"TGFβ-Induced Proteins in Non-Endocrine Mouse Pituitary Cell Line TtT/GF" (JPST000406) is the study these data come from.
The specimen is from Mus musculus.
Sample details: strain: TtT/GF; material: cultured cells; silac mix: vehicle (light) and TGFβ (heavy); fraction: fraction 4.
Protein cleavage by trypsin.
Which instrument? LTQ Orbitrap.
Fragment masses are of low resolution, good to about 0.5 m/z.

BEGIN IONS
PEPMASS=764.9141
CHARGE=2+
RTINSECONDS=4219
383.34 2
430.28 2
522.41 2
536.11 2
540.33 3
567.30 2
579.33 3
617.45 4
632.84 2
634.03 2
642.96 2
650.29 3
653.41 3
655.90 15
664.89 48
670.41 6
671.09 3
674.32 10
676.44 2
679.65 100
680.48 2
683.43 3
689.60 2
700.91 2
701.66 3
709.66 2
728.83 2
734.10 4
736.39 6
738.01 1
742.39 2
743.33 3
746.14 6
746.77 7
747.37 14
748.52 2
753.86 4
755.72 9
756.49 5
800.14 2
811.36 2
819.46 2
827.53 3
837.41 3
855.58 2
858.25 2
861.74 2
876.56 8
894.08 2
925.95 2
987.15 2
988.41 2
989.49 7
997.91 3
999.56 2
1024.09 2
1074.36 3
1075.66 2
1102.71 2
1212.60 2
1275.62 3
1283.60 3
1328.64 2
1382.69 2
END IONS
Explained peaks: 617.45 (y5), 674.32 (y6 +G), 876.56 (y8 +TT), 989.49 (y9 +L), 1328.64 (y12 +PEL), 664.89 (y12++), 540.33 (b5), 653.41 (b6 +L), 999.56 (b10), 1275.62 (b12 +FE), 655.90 (y12-H2O++), 522.41 (b5-H2O), 736.39 (b7-H2O), 837.41 (b8-H2O), 827.53 (a8), 755.72 (precursor-H2O++)
Best hit: LSPELLTTGSFETK[Label:13C(6)]
How sure: 0.99
Mods: a heavy SILAC label on K14
Molecular formula: C62[13C]6H111N15O24
Precursor error: +0.6 ppm
Bonds covered: 7 of 13
Protein match: Hexokinase-2 (Hk2, O08528)
Organism: Mus musculus
Observed mass: 1527.814 Da